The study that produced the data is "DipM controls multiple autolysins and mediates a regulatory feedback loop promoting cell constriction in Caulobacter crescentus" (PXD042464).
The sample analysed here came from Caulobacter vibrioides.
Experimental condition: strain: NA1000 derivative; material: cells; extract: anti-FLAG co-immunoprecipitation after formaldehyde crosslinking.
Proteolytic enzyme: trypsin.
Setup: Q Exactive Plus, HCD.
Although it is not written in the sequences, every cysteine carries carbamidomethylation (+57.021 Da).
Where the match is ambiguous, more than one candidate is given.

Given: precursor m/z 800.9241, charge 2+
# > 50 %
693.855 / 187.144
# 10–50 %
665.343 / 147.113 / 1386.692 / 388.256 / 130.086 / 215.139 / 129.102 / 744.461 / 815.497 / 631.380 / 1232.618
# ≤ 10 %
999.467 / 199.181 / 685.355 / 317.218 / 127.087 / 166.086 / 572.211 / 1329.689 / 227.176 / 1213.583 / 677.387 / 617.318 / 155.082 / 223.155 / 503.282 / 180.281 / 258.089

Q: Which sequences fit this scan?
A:
#1 TIGPCEQALKDAGLK	almost certain, 99%

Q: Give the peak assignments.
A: [(127.09, "internal-GP-CO"), (129.10, "y1-H2O"), (130.09, "y1-NH3"), (147.11, "y1"), (155.08, "internal-GP"), (187.14, "a2"), (215.14, "b2"), (258.09, "internal-PC"), (317.22, "y3"), (388.26, "y4"), (503.28, "y5"), (631.38, "y6"), (665.34, "y12²⁺"), (693.86, "y13²⁺"), (744.46, "y7"), (815.50, "y8"), (1213.58, "b11"), (1232.62, "y11"), (1329.69, "y12"), (1386.69, "y13")]

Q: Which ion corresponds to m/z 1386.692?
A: At m/z 1386.692: y13, corresponding to the last 13 residues (GPCEQALKDAGLK), charge 1+.

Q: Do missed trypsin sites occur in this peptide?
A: 1 in total, after K10.

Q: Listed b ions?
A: b2 and b11.

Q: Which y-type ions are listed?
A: y1, y3, y4, y5, y6, y7, y8, y11, y12 and y13.